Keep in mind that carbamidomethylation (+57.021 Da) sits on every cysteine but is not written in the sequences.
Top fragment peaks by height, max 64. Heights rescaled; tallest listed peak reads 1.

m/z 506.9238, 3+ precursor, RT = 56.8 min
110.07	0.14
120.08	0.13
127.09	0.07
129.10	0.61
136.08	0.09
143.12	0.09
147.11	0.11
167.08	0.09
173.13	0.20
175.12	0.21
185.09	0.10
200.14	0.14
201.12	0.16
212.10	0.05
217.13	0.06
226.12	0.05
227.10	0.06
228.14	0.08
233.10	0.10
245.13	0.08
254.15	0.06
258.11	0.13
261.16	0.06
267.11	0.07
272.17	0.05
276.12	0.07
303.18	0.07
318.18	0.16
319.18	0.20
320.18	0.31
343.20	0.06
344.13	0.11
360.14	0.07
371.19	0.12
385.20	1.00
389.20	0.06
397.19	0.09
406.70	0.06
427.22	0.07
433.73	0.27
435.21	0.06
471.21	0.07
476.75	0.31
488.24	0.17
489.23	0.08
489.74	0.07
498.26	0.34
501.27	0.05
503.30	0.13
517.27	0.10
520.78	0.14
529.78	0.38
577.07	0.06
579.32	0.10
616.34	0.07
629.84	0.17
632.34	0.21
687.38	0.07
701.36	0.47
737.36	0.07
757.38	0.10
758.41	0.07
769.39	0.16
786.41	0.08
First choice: EMTVGTAKPTAEQR, probability 99%
PTMs: none; Formula: C62H107N19O23S; Calculated mass: 1517.7508 Da; Error: -0.8 ppm; Cleavages seen: 7 of 13; Neutral mass: 1517.750 Da; Residues the ladder does not order: E1-M2, T6-K8, P9-E12
Fragment matches: y1 +R (175.12); y2 +Q (303.18); y6 (701.36); y9(2+) +TAK (501.27); y10(2+) +G (529.78); y11(2+) +V (579.32); y12(2+) +T (629.84); y10-H2O(2+) (520.78); b3-H2O (344.13); a2 (233.10)
Probable co-eluting peptide: GAQAAVAEAAR, 2+, precursor 507.77. Ions: y5 (517.27); y6 (616.34); y7 (687.38); y8 (758.41)

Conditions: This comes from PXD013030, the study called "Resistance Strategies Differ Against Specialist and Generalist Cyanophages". Sample conditions: organism: Synechococcus; treatment: uninfected. The peptides come from proteins digested with trypsin. How were the spectra acquired? On Q Exactive, using HCD.